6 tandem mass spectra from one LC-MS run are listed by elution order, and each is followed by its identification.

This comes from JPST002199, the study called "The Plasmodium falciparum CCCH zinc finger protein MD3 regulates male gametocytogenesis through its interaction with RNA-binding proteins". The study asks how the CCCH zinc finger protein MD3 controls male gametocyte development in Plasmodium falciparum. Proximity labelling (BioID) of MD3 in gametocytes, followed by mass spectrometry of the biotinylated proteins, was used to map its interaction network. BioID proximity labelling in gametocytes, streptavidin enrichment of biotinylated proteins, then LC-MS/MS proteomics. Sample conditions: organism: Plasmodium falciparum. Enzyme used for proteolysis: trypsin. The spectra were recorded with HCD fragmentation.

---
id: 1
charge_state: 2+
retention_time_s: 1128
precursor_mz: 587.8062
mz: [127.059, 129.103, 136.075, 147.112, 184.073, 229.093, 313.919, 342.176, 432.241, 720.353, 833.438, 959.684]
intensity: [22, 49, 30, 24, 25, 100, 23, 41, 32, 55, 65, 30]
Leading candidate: NNIISSNPSTK [very high, 99%]
Formula: C48H83N15O19; Intensity explained: 74%
Peak assignments: [(129.103, "y(1)-H2O"), (147.112, "y(1)"), (229.093, "b(2)"), (342.176, "b(3)"), (432.241, "y(4)"), (720.353, "y(7)"), (833.438, "y(8)")]

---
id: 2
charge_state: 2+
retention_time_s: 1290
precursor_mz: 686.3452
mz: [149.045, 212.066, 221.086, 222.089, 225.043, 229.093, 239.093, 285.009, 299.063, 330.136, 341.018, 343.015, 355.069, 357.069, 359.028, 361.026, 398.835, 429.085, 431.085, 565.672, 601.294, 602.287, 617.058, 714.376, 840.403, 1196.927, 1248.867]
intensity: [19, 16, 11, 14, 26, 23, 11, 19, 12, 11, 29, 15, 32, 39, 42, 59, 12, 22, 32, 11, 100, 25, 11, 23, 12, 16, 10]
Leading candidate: NNTTNIIPENNK [high, 90%]
Formula: C56H94N18O22; Intensity explained: 27%
Peak assignments: [(212.066, "b(2)-NH3"), (229.093, "b(2)"), (330.136, "b(3)"), (601.294, "y(5)"), (714.376, "y(6)")]

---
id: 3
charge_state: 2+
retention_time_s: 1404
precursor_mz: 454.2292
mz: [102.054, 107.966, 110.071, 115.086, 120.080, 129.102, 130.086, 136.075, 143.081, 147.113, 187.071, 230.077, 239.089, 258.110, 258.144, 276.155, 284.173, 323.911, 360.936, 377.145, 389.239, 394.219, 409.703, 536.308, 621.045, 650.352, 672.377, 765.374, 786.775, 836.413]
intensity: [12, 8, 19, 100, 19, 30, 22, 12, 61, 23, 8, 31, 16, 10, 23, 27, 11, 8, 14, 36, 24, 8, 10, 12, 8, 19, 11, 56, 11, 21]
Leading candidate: AADNFLEK [very high, 99%]
Formula: C40H62N10O14; Intensity explained: 81%
Peak assignments: [(102.054, "Imm-E"), (115.086, "a(2)"), (120.080, "Imm-F"), (129.102, "y(1)-H2O"), (130.086, "y(1)-NH3"), (143.081, "b(2)"), (147.113, "y(1)"), (187.071, "AD internal"), (230.077, "DN internal"), (258.110, "b(3)"), (258.144, "y(2)-H2O"), (276.155, "y(2)"), (377.145, "DNF internal"), (389.239, "y(3)"), (409.703, "y(7)-H2O^2"), (536.308, "y(4)"), (650.352, "y(5)"), (765.374, "y(6)"), (836.413, "y(7)")]

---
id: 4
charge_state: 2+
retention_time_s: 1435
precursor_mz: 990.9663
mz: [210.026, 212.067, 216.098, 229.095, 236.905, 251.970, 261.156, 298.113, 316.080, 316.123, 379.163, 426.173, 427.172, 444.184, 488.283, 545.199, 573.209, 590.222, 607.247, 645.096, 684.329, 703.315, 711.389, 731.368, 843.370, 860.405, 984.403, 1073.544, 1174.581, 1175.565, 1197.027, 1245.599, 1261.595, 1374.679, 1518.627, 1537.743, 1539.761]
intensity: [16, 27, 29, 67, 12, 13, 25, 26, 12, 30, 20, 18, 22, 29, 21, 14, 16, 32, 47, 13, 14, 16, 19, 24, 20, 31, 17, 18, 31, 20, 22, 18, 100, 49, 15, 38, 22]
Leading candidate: NNSQYISTNVENENLNK [very high, 99%]
Formula: C81H129N25O33; Intensity explained: 71%
Peak assignments: [(212.067, "b(2)-NH3"), (216.098, "SQ internal"), (229.095, "b(2)"), (261.156, "y(2)"), (298.113, "b(3)-H2O"), (316.123, "b(3)"), (379.163, "SQY internal"), (426.173, "b(4)-H2O"), (444.184, "b(4)"), (488.283, "y(4)"), (590.222, "b(5)-NH3"), (607.247, "b(5)"), (703.315, "b(6)-NH3"), (731.368, "y(6)"), (843.370, "y(7)-NH3"), (860.405, "y(7)"), (1174.581, "y(10)"), (1261.595, "y(11)"), (1374.679, "y(12)"), (1537.743, "y(13)")]

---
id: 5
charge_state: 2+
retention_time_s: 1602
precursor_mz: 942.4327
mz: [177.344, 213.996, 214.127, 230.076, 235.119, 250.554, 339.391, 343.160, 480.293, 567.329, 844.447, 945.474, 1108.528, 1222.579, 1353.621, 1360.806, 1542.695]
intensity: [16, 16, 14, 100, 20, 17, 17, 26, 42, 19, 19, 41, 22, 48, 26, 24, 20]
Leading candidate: DNISTMNYTNYSPHVK [very high, 99%]
Formula: C81H122N22O28S; Intensity explained: 71%
Peak assignments: [(230.076, "b(2)"), (235.119, "PH internal"), (343.160, "b(3)"), (480.293, "y(4)"), (567.329, "y(5)"), (945.474, "y(8)"), (1108.528, "y(9)"), (1222.579, "y(10)"), (1353.621, "y(11)")]

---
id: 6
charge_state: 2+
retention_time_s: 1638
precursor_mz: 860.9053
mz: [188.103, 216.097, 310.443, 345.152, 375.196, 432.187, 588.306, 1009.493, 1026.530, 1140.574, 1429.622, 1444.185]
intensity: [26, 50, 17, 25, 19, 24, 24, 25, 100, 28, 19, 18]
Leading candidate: NTFSMNPNLNNVNNK [high, 90%]
Formula: C71H113N23O25S; Intensity explained: 79%
Peak assignments: [(188.103, "a(2)"), (216.097, "b(2)"), (345.152, "b(3)-H2O"), (375.196, "y(3)"), (432.187, "b(4)-H2O"), (588.306, "y(5)"), (1026.530, "y(9)"), (1140.574, "y(10)")]